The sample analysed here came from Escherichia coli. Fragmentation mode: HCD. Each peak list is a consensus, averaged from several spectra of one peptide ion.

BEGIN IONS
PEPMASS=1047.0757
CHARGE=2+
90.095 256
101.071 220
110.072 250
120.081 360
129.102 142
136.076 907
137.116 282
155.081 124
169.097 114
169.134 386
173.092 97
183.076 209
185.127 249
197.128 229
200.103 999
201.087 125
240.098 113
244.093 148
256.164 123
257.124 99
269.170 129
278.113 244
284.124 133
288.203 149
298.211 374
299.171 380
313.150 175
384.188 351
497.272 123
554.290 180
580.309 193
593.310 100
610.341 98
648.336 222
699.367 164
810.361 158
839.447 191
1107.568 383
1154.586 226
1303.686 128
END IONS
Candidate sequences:
  AQVINTNSLSLITQNNINK[Label:13C(6)15N(2)] - strong, 90%
Molecular formula: C82[13C]6H153N25[15N]2O31 | Matched intensity: 27% | Source protein: Flagellin (fliC, P04949) | Stretches of unproven order: A1-Q2, I4-I12, T13-Q14, N15-I17, N18-K19
Fragment annotation: immonium Q at 101.071 | y1-H2O at 137.116 | b2-NH3 at 183.076 | b2 at 200.103 | y2 at 269.170 | b3 at 299.171 | y5-NH3 at 593.310 | y5 at 610.341 | y7 at 839.447